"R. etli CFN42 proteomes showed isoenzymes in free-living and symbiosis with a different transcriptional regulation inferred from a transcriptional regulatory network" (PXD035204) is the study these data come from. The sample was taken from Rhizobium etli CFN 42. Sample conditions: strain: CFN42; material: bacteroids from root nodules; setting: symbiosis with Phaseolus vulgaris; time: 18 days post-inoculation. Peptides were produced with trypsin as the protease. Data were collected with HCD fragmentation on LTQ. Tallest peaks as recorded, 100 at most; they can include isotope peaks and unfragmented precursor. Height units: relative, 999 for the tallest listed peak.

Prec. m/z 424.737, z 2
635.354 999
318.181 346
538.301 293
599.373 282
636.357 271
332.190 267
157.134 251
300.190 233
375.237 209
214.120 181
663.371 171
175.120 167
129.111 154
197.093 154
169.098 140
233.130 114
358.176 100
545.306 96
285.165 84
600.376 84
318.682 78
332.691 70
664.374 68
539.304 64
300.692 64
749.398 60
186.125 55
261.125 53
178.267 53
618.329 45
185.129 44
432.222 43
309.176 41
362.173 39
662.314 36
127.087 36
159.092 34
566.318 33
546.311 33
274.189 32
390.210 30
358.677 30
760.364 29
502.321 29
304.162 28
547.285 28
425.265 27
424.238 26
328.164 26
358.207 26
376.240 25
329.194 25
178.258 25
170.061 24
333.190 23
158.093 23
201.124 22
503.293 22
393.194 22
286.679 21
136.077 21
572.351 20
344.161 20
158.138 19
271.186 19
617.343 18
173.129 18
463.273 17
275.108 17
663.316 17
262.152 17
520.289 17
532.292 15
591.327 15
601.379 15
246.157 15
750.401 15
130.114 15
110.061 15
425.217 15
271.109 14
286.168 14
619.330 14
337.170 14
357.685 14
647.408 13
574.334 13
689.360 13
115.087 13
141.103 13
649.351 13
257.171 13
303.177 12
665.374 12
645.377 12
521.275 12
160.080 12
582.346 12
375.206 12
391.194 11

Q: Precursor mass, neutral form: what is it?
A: 847.459 Da. Working: subtract the proton mass 1.00728 from the m/z, then multiply by 2.

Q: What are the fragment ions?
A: 136.08: imm(Y); 158.09: y1-NH3; 173.13: int. TV-CO; 175.12: y1; 186.13: a2; 197.09: b2-NH3; 201.12: int. TV; 214.12: b2; 233.13: int. PY-CO; 261.13: int. PY; 274.19: y2; 309.18: y5-H2O++; 318.18: y5++; 318.68: y5++ M+1; 344.16: int. PYT-H2O; 358.21: y3-NH3; 362.17: int. PYT; 375.21: y6++; 375.24: y3; 376.24: y3 M+1; 520.29: y4-H2O; 521.28: y4-NH3; 538.30: y4; 539.30: y4 M+1; 617.34: y5-H2O; 618.33: y5-NH3; 619.33: y5-NH3 M+1; 635.35: y5; 636.36: y5 M+1; 749.40: y6; 750.40: y6 M+1

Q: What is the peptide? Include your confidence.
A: VNPYTVR
Conf.: confident, 99%
Runners-up: nothing close